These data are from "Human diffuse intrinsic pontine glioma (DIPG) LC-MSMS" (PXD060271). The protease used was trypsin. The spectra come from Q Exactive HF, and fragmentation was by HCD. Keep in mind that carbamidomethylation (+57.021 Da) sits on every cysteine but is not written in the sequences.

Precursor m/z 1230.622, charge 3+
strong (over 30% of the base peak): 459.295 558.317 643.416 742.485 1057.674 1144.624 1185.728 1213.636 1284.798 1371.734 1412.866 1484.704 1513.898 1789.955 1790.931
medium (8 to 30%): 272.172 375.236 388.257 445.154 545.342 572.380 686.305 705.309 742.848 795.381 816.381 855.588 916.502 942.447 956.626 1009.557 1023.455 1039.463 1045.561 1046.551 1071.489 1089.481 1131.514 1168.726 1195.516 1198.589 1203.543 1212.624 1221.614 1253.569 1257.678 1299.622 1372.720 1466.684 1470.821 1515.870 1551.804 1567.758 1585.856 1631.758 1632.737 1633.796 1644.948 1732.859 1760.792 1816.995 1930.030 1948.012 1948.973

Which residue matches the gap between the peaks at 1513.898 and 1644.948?
For a gap of 131.050, the match is methionine (M), with residue mass 131.040.

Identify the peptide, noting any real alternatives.
GM(ox)KPHDIFEANDLFENGNMTQVQTTLVALAGLAK [0.95]

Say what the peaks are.
388.26: y4+, 459.30: y5+, 572.38: y6+, 643.42: y7+, 686.31: b12++, 742.49: y8+, 742.85: b13++, 795.38: b7+, 816.38: b14++, 942.45: b8+, 956.63: y10+, 1023.46: b18++, 1057.67: y11+, 1071.49: b9+, 1185.73: y12+, 1203.54: b21++, 1284.80: y13+, 1412.87: y14+, 1466.68: b13-H2O+, 1484.70: b13+, 1513.90: y15+, 1567.76: b14-CH4SO+, 1631.76: b14+, 1644.95: y16+, 1760.79: b15+, 1930.03: y19+

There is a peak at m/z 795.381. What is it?
m/z 795.381 is identified as b7+, representing the first 7 residues (GMKPHDI), charge 1+.

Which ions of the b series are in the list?
b7, b8, b9, b12, b13, b14, b15, b18 and b21.

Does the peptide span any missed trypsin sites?
No missed sites.